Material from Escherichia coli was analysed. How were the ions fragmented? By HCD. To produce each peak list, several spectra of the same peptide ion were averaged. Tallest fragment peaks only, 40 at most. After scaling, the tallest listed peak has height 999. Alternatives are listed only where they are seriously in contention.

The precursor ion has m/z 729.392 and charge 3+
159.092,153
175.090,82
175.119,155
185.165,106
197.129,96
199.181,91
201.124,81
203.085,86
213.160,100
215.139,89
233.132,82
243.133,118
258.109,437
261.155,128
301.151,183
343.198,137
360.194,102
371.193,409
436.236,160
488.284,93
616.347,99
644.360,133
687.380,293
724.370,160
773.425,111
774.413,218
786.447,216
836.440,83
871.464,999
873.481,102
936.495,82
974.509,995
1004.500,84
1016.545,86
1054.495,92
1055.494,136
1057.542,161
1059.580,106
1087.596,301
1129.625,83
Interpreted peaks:
y1 175.119
y4 488.284
y5 616.347
y6 687.380
y7 774.413
y8 871.464
y8^2 436.236
y9 1057.542
b3 301.151
b7 773.425
b9 1016.545
b10 1129.625
y14-18^2 836.440
internal PVY 360.194
internal QEI 371.193
Imm-W 159.092
Shortlist:
- KGDPVYLKDIWPSAQEIAR, 0.99
Elemental formula: C100H156N26O29 | Backbone bonds with an ion: 10 of 18 | Order not shown by the fragments: K1-D3, P4-L7, K8-D9, E16-A18